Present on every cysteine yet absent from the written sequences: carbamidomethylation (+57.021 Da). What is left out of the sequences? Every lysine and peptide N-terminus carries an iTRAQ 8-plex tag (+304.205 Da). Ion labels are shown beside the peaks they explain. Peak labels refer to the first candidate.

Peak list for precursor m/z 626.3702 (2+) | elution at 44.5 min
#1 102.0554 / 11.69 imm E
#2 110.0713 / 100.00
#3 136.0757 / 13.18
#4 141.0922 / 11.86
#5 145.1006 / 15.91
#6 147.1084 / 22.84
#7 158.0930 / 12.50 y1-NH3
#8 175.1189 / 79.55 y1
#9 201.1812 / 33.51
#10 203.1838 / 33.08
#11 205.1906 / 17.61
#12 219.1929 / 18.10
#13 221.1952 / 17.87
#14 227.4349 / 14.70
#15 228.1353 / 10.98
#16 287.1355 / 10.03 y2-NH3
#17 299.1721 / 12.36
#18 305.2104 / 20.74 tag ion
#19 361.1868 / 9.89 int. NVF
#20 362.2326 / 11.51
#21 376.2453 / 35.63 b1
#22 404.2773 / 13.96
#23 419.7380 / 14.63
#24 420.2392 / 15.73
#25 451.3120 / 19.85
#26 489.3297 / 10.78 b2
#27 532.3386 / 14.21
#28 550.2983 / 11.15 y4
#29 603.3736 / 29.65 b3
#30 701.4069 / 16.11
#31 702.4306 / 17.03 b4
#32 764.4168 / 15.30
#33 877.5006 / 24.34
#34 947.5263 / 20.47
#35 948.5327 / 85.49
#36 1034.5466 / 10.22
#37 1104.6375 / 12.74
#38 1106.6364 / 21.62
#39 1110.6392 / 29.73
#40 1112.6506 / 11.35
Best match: ALNVFVER
Confidence: 0.98
Chemical formula: C50[13C]7H94N15[15N]O15
Share of listed intensity explained: 27%
Cleavages seen: 5 of 7
Measured neutral mass: 1250.726 Da
Order taken from the database: F5-E7

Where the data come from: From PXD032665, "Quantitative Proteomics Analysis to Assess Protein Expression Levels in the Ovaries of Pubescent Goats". Origin (species): Capra hircus. Conditions of this sample: strain: Anhui white goat; material: ovary; itraq mix: prepubertal and pubertal ovaries. Proteolysis was carried out with trypsin. For these measurements the instrument was Q Exactive HF.